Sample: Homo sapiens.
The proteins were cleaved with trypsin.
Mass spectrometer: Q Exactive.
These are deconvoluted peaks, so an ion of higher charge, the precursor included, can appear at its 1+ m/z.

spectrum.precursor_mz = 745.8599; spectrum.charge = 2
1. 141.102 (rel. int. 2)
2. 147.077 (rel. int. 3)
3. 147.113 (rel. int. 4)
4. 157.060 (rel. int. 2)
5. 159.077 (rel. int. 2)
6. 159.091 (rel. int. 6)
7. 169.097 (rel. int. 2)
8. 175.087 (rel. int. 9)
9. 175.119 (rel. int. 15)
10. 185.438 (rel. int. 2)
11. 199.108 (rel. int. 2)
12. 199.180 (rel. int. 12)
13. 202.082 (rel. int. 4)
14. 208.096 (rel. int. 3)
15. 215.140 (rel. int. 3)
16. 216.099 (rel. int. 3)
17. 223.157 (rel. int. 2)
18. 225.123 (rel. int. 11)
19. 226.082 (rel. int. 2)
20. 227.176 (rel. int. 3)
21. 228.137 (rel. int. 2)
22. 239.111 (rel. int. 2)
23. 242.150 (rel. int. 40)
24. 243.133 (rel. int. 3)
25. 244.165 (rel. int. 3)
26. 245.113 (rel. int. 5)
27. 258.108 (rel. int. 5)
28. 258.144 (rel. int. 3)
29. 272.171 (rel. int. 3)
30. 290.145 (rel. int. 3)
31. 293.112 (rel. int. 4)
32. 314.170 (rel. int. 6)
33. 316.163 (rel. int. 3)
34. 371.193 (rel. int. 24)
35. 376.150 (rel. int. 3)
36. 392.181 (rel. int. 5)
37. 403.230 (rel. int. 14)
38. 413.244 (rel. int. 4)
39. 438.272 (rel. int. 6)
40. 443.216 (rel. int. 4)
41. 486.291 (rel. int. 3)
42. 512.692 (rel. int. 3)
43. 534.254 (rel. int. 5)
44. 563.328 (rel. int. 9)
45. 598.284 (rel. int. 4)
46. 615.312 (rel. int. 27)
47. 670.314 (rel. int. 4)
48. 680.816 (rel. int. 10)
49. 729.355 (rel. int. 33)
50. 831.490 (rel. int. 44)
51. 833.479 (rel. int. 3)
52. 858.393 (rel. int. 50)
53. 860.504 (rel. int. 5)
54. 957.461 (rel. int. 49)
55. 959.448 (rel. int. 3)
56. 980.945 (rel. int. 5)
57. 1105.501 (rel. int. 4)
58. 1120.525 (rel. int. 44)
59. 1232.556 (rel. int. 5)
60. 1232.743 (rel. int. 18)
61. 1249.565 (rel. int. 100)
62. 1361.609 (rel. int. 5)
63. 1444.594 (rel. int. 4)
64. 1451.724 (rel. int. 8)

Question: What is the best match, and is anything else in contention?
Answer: LQEYVENPDLDR
Confidence in the match: secure
Runners-up: -

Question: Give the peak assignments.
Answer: 1249.565: y10, 858.393: y7, 957.461: y8, 1120.525: y9, 242.150: b2, 729.355: y6, 615.312: y5, 371.193: b3, 175.119: y1, 403.230: y3, 225.123: b2-NH3, 392.181: int(EYV), 534.254: b4, 258.108: int(QE), 293.112: int(EY), 598.284: y5-NH3, 290.145: y2

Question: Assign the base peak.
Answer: The peak at m/z 1249.565 belongs to y10, i.e. the last 10 residues (EYVENPDLDR), charge 1+.

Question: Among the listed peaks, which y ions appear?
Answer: y1, y2, y3, y5, y6, y7, y8, y9 and y10.